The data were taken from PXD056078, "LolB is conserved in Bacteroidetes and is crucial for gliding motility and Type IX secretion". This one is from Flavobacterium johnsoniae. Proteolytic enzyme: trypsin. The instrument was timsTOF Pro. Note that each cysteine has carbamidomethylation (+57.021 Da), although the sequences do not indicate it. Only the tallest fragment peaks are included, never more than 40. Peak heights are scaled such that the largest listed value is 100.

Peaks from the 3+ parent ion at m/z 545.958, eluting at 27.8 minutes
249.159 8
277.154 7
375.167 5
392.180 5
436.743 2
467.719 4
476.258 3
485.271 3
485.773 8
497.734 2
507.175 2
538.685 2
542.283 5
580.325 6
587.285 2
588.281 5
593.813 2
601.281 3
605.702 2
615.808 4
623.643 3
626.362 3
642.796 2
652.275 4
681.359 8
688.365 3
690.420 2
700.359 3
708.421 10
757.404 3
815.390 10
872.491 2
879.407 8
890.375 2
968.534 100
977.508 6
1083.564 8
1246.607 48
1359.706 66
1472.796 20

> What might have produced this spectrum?
YLIYDPYKNYKR
Est. probability: 99%

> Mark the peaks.
y_4 = 580.33, y_5 = 708.42, y_7 = 968.53, y_8 = 1083.56, y_8^2 = 542.28, y_9 = 1246.61, y_10 = 1359.71, y_11 = 1472.80, b_2 = 277.15, y_7-NH3^2 = 476.26, a_2 = 249.16, internal-IYD = 392.18

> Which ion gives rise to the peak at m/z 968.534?
That's y_7 at m/z 968.534, in other words the last 7 residues (PYKNYKR), charge 1+.

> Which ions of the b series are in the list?
b2.

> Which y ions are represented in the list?
y4, y5, y7, y8, y9, y10 and y11.

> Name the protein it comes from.
Putative MetA-pathway of phenol degradation (SAMN05444388_105168, A0A1M5NYD2), residues 129 to 140; it is shared, with other genes numbering 1.